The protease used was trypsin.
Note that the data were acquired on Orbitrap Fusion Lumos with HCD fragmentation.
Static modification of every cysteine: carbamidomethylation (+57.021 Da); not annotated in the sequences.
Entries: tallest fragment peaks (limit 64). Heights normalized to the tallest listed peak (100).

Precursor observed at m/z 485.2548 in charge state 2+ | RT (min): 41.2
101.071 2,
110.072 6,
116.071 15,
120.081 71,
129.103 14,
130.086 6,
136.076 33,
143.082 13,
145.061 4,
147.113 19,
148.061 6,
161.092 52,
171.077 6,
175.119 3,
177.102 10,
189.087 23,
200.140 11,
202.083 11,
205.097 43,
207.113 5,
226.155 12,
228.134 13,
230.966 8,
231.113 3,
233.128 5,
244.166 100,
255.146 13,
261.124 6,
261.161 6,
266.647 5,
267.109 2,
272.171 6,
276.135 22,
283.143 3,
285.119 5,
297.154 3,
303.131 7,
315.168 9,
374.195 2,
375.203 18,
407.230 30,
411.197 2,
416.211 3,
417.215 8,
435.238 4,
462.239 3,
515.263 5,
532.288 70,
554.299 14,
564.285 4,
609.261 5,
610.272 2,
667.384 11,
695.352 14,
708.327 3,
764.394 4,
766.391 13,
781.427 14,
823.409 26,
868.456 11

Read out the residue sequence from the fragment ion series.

At charge 2+, a precursor m/z of 485.2548 gives a neutral mass of 968.495 Da.

Take water plus a proton (19.018) as the start and read the y series from the C-terminus:
y1 147.113: +128.095 = K
y2 244.166: +97.053 = P
y3 407.230: +163.064 = Y
y4 554.299: +147.069 = F
y5 667.384: +113.085 = L/I
y6 781.427: +114.043 = N
y7 868.456: +87.029 = S
How far from the last y ion to MH+? 101.05 = T

b fragments, read from the N-terminus, starting with one proton (1.007):
b2 189.087: +188.080 = possibly G + M, or S + T
b3 303.131: +114.044 = N
b4 416.211: +113.080 = L/I

The spectrum matches TSNLFYPK, whose calculated mass is 968.497 Da. Telling L from I takes more than these masses.

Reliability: secure
Ions assigned: imm F 120.081, y1-H2O 129.103, y1-NH3 130.086, imm Y 136.076, y1 147.113, a2 161.092, b2-H2O 171.077, b2 189.087, NL-CO internal 200.140, SN internal 202.083, y2-H2O 226.155, NL internal 228.134, YP-CO internal 233.128, y2 244.166, YP internal 261.124, LF internal 261.161, b3-H2O 285.119, SNL-H2O internal 297.154, b3 303.131, SNL internal 315.168, NLF internal 375.203, y3 407.230, b4 416.211, SNLF internal 462.239, y4 554.299, y5 667.384, y6-NH3 764.394, y6 781.427, y7 868.456